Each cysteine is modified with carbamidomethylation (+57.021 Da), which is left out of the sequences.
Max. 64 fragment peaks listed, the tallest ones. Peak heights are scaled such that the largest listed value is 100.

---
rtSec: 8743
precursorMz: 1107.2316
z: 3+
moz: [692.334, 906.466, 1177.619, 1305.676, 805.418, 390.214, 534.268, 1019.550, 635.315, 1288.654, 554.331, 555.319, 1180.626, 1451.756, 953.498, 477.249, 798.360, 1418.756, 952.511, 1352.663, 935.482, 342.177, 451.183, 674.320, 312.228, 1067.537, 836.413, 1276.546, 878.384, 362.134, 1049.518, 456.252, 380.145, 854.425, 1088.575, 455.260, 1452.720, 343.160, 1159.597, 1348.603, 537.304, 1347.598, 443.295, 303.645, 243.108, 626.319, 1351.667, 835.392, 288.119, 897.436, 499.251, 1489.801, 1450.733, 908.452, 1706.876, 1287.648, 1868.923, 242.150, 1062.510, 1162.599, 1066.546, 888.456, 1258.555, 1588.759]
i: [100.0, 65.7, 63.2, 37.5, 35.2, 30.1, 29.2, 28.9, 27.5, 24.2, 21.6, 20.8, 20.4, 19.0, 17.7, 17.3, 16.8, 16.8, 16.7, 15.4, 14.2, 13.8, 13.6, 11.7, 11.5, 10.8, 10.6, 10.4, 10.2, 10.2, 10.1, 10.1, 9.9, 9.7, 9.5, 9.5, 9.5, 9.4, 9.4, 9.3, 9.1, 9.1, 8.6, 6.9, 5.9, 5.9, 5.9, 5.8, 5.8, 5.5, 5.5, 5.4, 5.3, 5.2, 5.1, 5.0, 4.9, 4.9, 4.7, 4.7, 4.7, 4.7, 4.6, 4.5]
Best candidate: VLVN[+0.9840]QPDSVGGIGDVYTDALQASLTLGTGSWGK - weak / VLVNQ[+0.9840]PDSVGGIGDVYTDALQASLTLGTGSWGK - very weak
Same sequence; the site is what is uncertain.
From protein: Aldehyde-alcohol dehydrogenase (adhE, A0AAX1K2M4)
Labelled peaks, assuming the first:
  390.214 y(3)
  477.249 y(4)
  534.268 y(5)
  635.315 y(6)
  692.334 y(7)
  805.418 y(8)
  906.466 y(9)
  1019.550 y(10)
  1177.619 y(12)
  1305.676 y(13)
  1418.756 y(14)
  1489.801 y(15)
  1868.923 y(18)
  312.228 b(3)
  555.319 b(5)
  854.425 b(8)
  953.498 b(9)
  1067.537 b(11)
  1180.626 b(12)
  1352.663 b(14)
  1451.756 b(15)
  674.320 y(7)-H2O
  888.456 y(9)-H2O
  1088.575 y(11)-H2O
  1159.597 y(12)-H2O
  1287.648 y(13)-H2O
  1288.654 y(13)-NH3
  537.304 b(5)-H2O
  836.413 b(8)-H2O
  935.482 b(9)-H2O
  1049.518 b(11)-H2O
  1162.599 b(12)-H2O
  242.150 int. LQ
  288.119 int. TDA
  343.160 int. VN[+0.9840]Q
  362.134 int. YTD-H2O
  380.145 int. YTD
  451.183 int. YTDA

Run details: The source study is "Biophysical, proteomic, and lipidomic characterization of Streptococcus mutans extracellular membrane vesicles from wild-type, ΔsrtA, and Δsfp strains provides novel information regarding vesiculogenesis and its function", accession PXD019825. Sample organism: Streptococcus mutans serotype C. Conditions of this sample: material: cytoplasmic membrane; medium: Terleckyj defined medium; genotype: srtA deletion. Peptides were produced with trypsin as the protease. The instrument in this experiment was Q Exactive HF.